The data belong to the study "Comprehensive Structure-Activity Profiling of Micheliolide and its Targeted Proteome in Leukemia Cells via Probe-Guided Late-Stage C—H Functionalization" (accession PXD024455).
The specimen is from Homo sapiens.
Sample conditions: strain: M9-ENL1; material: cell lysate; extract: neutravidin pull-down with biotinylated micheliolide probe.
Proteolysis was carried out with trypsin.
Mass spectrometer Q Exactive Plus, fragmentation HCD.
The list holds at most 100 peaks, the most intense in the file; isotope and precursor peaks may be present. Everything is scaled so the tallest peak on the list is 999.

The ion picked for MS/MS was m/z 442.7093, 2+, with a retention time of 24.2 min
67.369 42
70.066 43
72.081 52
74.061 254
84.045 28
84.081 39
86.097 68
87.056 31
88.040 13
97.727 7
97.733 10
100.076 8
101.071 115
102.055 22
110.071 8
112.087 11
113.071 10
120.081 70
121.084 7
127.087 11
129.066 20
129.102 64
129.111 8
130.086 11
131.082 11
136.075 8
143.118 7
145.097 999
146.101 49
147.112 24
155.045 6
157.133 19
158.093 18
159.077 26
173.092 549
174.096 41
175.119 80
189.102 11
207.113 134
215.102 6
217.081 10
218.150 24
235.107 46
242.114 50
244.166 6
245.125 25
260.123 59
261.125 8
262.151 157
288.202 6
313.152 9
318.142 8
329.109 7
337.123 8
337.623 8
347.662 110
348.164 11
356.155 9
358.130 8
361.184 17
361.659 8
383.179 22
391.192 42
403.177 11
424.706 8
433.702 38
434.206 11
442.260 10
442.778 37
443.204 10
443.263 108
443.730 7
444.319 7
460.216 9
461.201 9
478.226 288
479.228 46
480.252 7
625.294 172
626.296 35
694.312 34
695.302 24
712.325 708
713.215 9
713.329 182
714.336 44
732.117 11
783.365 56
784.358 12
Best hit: TASFSESR, very strong
Molecular formula: C36H57N11O15
Intensity explained: 82%
Bond coverage: 7 of 7
Source protein: ATP-citrate synthase (ACLY, P53396)
Protein positions: 453-460
Organism: Homo sapiens
Residues whose order the peaks leave open: none
Peaks accounted for: 145.097 is a2 | 712.325 is y6 | 173.092 is b2 | 478.226 is y4 | 74.061 is a1 | 713.329 is y6 isotope | 625.294 is y5 | 262.151 is y2 | 207.113 is internal SF-CO | 347.662 is y6-H2O 2+ | 175.119 is y1 | 120.081 is imm. F | 260.123 is b3 | 783.365 is y7 | 242.114 is b3-H2O | 146.101 is a2 isotope | 479.228 is y4 isotope | 235.107 is internal SF | 714.336 is y6 2nd isotope | 391.192 is y3 | 174.096 is b2 isotope | 433.702 is precursor-H2O 2+ | 626.296 is y5 isotope | 694.312 is y6-H2O | 84.045 is imm. E-H2O | 159.077 is internal AS | 245.125 is y2-NH3 | 695.302 is y6-NH3 | 102.055 is imm. E | 383.179 is y7-H2O 2+ | 158.093 is y1-NH3 | 434.206 is precursor-H2O 2+ isotope | 348.164 is y6-H2O 2+ isotope | 131.082 is internal AS-CO | 112.087 is imm. R-NH3 | 217.081 is internal SE | 313.152 is y5 2+ | 461.201 is y4-NH3 | 460.216 is y4-H2O | 261.125 is b3 isotope | 121.084 is imm. F isotope